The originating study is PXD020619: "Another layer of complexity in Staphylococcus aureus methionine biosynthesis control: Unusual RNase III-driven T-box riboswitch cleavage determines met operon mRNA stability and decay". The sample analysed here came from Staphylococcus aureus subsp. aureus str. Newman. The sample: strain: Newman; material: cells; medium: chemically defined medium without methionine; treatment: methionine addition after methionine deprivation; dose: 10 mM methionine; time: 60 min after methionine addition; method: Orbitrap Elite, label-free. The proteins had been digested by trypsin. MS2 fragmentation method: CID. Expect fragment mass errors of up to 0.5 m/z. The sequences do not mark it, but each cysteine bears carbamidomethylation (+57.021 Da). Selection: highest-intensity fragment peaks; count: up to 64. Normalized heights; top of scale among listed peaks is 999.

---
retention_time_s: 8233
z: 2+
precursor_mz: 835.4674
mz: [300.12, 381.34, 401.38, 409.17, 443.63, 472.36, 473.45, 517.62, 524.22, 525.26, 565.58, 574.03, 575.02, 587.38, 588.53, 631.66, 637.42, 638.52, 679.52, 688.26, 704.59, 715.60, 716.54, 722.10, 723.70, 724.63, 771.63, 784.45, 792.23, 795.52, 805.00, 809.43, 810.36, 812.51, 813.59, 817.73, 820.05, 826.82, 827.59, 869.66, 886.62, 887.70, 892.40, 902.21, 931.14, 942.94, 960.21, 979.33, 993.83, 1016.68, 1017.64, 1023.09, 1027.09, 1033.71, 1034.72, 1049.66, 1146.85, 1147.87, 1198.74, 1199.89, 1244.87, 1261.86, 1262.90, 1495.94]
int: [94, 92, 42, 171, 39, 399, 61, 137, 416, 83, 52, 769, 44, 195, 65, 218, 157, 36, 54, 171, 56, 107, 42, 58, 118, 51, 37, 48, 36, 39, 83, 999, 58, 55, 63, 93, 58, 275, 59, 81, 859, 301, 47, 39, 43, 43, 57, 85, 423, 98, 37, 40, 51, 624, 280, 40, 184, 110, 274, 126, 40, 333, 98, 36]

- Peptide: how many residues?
  Number of residues: 15.

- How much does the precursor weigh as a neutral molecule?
  The expression (m/z − 1.00728) × 2 evaluates to 1668.920 Da.

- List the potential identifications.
  (pyro)-QLAIDLFGNKDALIR
Probability: 99%

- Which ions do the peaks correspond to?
  y3: 401.38
y4: 472.36
y5: 587.38
y6: 715.60
y8: 886.62
y9: 1033.71
y9 2+: 517.62
y10: 1146.85
y10 2+: 574.03
y11: 1261.86
y11 2+: 631.66
y12 2+: 688.26
y13 2+: 723.70
b4: 409.17
b5: 524.22
b6: 637.42
b7: 784.45
b11: 1198.74
b14: 1495.94
y7-NH3: 812.51
y8-NH3: 869.66
y9-NH3: 1016.68
y11-NH3: 1244.87
a4: 381.34
a8: 813.59
parent-H2O 2+: 826.82
y4 isotope: 473.45
b5 isotope: 525.26
y5 isotope: 588.53
b6 isotope: 638.52
y6 isotope: 716.54
y8 isotope: 887.70
y9-NH3 isotope: 1017.64
y9 isotope: 1034.72
y10 isotope: 1147.87
b11 isotope: 1199.89
y11 isotope: 1262.90

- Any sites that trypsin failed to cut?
  1, on the C-terminal side of K10.

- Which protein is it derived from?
  ATP-dependent Clp protease ATP-binding subunit ClpL (clpL, Q99R88), residues 469 to 483.